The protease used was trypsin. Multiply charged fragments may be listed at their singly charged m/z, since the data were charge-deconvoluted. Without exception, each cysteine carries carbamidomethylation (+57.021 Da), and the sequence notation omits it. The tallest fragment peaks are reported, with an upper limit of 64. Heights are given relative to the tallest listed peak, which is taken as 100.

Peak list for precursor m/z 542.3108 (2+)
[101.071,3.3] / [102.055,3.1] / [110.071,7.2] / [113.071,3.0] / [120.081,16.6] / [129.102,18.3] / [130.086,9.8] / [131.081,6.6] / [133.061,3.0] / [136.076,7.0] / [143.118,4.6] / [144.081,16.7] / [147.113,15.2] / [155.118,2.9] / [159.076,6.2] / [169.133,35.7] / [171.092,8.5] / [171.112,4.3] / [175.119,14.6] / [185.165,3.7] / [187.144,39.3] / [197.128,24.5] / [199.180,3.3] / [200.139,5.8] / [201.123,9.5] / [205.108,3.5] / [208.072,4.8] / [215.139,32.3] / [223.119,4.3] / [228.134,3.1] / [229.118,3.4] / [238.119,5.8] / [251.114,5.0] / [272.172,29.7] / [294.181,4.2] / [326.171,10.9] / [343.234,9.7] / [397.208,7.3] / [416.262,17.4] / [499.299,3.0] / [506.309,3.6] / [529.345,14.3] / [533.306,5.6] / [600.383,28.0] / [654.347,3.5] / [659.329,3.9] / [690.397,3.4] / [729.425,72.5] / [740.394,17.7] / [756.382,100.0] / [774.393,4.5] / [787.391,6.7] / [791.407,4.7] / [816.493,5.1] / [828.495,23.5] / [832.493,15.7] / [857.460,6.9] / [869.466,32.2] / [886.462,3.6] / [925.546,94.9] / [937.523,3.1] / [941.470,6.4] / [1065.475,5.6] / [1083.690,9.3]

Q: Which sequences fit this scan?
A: GTPVEALGIAR - 0.99

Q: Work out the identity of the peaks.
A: 175.119 [y1 +R]; 416.262 [y4 +GIA]; 529.345 [y5 +L]; 600.383 [y6 +A]; 729.425 [y7 +E]; 828.495 [y8 +V]; 925.546 [y9 +P]; 159.076 [b2 +GT]; 238.119 [b3-18]; 131.081 [a2]; 228.134 [a3]; 533.306 [parent-18(2+)]; 326.171 [PVE internal]; 397.208 [PVEA internal]; 102.055 [E immonium]

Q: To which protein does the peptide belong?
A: RuBisCO large subunit-binding protein subunit alpha (LOC104245920, A0A1U7YDA0, Nicotiana sylvestris), residues 358 to 368 (other genes whose proteins hold it: 2).